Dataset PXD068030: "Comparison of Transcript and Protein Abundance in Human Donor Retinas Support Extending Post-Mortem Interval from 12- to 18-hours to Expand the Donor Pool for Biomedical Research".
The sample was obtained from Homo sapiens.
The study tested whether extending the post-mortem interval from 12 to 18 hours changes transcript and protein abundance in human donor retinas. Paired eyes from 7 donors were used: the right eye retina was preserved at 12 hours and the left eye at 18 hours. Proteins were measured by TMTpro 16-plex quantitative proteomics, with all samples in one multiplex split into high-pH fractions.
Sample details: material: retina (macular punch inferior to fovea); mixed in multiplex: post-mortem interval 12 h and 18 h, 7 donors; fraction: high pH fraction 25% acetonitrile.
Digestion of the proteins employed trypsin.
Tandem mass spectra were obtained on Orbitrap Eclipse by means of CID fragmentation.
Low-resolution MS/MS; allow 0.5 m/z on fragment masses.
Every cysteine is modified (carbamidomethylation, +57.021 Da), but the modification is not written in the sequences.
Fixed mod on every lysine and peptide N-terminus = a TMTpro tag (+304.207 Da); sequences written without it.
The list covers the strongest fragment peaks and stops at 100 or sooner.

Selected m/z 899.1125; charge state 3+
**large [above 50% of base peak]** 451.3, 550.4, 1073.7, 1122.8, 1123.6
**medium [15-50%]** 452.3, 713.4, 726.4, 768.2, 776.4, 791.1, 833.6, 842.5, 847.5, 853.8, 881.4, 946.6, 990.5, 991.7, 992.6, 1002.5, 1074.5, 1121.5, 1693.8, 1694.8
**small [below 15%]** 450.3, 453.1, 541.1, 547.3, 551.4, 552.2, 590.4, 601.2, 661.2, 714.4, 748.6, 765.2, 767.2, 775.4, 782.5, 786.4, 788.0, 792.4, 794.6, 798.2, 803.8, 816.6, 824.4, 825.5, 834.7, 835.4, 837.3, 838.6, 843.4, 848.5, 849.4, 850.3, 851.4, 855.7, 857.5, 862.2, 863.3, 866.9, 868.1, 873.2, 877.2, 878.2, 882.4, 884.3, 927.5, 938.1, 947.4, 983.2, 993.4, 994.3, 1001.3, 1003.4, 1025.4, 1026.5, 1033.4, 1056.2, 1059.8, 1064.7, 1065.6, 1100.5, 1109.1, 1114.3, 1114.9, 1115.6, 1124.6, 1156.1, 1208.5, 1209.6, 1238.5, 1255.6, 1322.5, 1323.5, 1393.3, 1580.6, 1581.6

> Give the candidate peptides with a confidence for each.
- DGIWDVMSNEELCEYVK, 0.99

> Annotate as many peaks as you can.
451.3 y1; 452.3 y1 M+1; 550.4 y2; 551.4 y2 M+1; 590.4 b3; 713.4 y3; 714.4 y3 M+1; 726.4 b10^2; 776.4 b4; 788.0 y10^2; 791.1 b11^2; 824.4 y4-18; 842.5 y4; 843.4 y4 M+1; 847.5 b12^2; 853.8 y11^2; 927.5 b13^2; 990.5 b6; 991.7 b14^2; 1002.5 y5; 1003.4 y5 M+1; 1073.7 b15^2; 1115.6 y6; 1121.5 b7; 1122.8 b16^2; 1208.5 b8; 1209.6 b8 M+1; 1322.5 b9; 1323.5 b9 M+1; 1580.6 b11; 1581.6 b11 M+1; 1693.8 b12; 1694.8 b12 M+1

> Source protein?
Protein phosphatase 1B (PPM1B, O75688), residues 243 to 259.

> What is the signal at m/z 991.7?
The signal at m/z 991.7 corresponds to b14^2, namely the first 14 residues (DGIWDVMSNEELCE), charge 2+.

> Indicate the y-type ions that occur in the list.
y1, y2, y3, y4, y5, y6, y10 and y11.